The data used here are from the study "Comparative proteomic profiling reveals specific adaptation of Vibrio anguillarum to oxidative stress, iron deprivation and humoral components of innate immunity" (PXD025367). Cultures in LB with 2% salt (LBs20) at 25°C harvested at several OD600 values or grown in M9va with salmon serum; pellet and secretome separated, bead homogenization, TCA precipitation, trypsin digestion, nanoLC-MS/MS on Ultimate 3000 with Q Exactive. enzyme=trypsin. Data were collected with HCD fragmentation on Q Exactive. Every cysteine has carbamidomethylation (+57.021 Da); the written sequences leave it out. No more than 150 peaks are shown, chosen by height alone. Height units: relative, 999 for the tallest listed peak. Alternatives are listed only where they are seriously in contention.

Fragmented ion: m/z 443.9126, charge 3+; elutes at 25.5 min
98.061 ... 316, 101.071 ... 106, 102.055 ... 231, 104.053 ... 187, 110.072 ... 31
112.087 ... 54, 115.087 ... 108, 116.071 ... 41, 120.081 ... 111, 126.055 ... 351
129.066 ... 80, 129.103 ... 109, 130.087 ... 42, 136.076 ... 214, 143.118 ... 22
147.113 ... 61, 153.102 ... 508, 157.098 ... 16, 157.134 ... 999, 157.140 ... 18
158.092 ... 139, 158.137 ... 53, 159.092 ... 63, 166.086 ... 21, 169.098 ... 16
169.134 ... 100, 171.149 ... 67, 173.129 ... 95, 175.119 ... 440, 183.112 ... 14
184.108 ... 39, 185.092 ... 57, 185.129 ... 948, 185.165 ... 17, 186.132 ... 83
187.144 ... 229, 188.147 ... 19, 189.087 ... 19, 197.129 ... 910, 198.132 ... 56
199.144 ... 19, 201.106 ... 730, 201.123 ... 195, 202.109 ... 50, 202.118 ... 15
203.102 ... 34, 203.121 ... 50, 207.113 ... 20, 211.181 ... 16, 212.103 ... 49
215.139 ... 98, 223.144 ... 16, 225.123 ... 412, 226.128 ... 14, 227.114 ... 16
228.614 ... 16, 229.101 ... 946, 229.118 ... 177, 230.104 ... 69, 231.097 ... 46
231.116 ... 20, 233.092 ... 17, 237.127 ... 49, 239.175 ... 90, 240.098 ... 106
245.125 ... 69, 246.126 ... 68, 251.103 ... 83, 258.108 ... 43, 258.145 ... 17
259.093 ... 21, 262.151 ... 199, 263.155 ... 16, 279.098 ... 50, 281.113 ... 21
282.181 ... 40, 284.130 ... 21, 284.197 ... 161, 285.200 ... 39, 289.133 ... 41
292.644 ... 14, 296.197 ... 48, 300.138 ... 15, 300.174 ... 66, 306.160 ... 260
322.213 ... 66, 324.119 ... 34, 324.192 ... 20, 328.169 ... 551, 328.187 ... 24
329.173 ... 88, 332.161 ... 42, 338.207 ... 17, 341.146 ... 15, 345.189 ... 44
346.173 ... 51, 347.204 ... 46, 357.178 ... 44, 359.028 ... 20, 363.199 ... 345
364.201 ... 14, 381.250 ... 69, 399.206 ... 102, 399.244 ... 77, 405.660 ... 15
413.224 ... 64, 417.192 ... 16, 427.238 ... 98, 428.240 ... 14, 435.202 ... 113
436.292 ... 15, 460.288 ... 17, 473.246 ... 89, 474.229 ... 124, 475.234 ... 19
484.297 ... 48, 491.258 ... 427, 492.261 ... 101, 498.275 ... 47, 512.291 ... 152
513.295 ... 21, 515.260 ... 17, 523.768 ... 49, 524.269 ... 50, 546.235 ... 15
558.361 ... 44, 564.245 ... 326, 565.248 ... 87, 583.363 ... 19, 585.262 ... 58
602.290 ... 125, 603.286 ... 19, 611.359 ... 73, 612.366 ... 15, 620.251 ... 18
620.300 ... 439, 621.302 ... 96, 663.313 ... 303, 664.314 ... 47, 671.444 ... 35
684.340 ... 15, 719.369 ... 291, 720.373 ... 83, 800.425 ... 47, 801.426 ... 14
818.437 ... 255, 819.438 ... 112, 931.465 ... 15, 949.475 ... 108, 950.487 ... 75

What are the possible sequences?
1) ALVPMVVEQTSR	0.99

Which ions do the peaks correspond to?
y1 at 175.12; y2 at 262.15; y3 at 363.20; y4 at 491.26; y5 at 620.30; y6 at 719.37; y7 at 818.44; y8 at 949.48; y9(2+) at 523.77; b2 at 185.13; b3 at 284.20; b4 at 381.25; b5 at 512.29; b6 at 611.36; y1-NH3 at 158.09; y2-NH3 at 245.13; y3-H2O at 345.19; y3-NH3 at 346.17; y4-H2O at 473.25; y4-NH3 at 474.23; y4-H2O(2+) at 237.13; y5-H2O at 602.29; y7-H2O at 800.43; y8-H2O at 931.47; y9-NH3(2+) at 515.26; a2 at 157.13; a5 at 484.30; a6 at 583.36; internal VPM at 328.17; internal VVE at 328.19; internal VEQ at 357.18; internal VPMV at 427.24; internal PMVVEQ at 684.34; Q immonium at 101.07; E immonium at 102.06; M immonium at 104.05; R-NH3 immonium at 112.09; a2 M+1 at 158.14; b2 M+1 at 186.13; y2 M+1 at 263.16; b3 M+1 at 285.20; internal VPM M+1 at 329.17; y3 M+1 at 364.20; internal VPMV M+1 at 428.24; y4-NH3 M+1 at 475.23; y4 M+1 at 492.26; b5 M+1 at 513.30; y9(2+) M+1 at 524.27; b6 M+1 at 612.37; y5 M+1 at 621.30; y6 M+1 at 720.37; y7-H2O M+1 at 801.43; y7 M+1 at 819.44

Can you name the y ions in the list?
y1, y2, y3, y4, y5, y6, y7, y8 and y9.